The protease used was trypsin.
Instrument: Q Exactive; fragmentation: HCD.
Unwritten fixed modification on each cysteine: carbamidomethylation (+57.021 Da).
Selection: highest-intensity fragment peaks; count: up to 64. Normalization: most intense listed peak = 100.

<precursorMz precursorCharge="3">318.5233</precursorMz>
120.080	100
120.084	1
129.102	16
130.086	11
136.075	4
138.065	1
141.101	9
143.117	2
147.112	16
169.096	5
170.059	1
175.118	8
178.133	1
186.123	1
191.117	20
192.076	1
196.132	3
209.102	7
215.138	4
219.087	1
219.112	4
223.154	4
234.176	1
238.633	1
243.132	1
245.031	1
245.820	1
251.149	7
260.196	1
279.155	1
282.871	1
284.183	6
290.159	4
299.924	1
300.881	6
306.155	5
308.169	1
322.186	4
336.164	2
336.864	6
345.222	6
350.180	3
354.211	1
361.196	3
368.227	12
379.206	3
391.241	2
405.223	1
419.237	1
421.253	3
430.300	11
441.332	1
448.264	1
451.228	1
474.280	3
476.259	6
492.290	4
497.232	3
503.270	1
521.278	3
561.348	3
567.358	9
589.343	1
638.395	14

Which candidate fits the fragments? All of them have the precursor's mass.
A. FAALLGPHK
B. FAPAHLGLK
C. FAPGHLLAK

Select B (FAPAHLGLK).

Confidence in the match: 0.99
Matched peaks: {"120.080": "imm(F)", "129.102": "y_1-H2O", "130.086": "y_1-NH3", "141.101": "int(AP-CO)", "147.112": "y_1", "169.096": "int(AP)", "191.117": "a_2", "209.102": "int(AH)", "219.112": "b_2", "223.154": "int(HL-CO)", "245.820": "y_7+++", "251.149": "int(HL)", "260.196": "y_2", "284.183": "y_5++", "306.155": "int(PAH)", "308.169": "int(HLG)", "322.186": "int(AHL)", "368.227": "y_7++", "379.206": "int(AHLG)", "419.237": "int(PAHL)", "421.253": "int(HLGL)", "430.300": "y_4", "476.259": "int(PAHLG)", "567.358": "y_5", "589.343": "int(PAHLGL)", "638.395": "y_6"}